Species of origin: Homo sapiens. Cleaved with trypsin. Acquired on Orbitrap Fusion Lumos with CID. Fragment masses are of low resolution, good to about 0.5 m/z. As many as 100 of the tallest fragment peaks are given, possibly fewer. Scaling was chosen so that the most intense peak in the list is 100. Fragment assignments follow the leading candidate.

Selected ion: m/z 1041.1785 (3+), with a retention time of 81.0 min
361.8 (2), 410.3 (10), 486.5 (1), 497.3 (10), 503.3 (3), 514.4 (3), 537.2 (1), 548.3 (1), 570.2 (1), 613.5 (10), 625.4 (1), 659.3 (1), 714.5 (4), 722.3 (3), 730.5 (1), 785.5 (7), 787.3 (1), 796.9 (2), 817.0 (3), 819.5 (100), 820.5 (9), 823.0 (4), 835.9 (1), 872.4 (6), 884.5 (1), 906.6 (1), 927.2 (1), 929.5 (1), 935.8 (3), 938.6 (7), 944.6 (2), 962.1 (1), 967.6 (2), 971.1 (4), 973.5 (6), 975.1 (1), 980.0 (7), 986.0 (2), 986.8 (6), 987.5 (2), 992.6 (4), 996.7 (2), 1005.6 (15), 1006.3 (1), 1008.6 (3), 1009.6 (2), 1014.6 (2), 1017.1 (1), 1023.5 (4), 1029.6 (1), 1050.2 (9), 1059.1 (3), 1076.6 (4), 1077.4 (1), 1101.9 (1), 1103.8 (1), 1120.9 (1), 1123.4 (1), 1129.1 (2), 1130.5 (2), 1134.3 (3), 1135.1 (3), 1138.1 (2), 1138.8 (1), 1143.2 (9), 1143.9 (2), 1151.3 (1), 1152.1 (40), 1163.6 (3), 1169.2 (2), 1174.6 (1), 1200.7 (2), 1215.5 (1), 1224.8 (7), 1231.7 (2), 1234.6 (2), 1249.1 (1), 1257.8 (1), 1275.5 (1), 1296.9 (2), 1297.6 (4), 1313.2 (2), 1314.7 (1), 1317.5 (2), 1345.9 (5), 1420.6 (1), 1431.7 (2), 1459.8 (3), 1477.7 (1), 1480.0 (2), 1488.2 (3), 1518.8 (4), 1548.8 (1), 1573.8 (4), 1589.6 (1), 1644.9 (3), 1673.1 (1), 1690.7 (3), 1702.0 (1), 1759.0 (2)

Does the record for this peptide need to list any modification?
Yes, specifically a TMT 6/10/11-plex tag on the N-terminus.

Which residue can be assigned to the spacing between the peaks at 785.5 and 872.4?
gap=86.9; residue=serine (S); residue mass=87.0

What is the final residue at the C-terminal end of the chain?
Arginine, symbol R.

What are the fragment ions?
410.3: y7++, 497.3: y4, 503.3: y8++, 514.4: b4, 613.5: b5, 714.5: b6, 722.3: y6, 785.5: b7, 819.5: y7, 820.5: y7 13C, 872.4: b8, 944.6: b20++, 971.1: b21-H2O++, 980.0: b21++, 1005.6: y8, 1023.5: b22++, 1050.2: b23-H2O++, 1059.1: b23++, 1076.6: y9, 1143.2: b24-H2O++, 1152.1: b24++, 1163.6: y10, 1231.7: b13, 1234.6: y11, 1573.8: b16, 1644.9: b17

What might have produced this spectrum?
(tmt)-GGGLVTASGGGSTNNNAGGEASAWPPQPQPR [99%]

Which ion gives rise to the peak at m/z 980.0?
That peak, m/z 980.0, is b21++: the first 21 residues (GGGLVTASGGGSTNNNAGGEA), charge 2+.

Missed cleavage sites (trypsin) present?
No, none.

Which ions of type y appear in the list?
y4, y6, y7, y8, y9, y10 and y11.

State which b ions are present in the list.
b4, b5, b6, b7, b8, b13, b16, b17, b20, b21, b22, b23 and b24.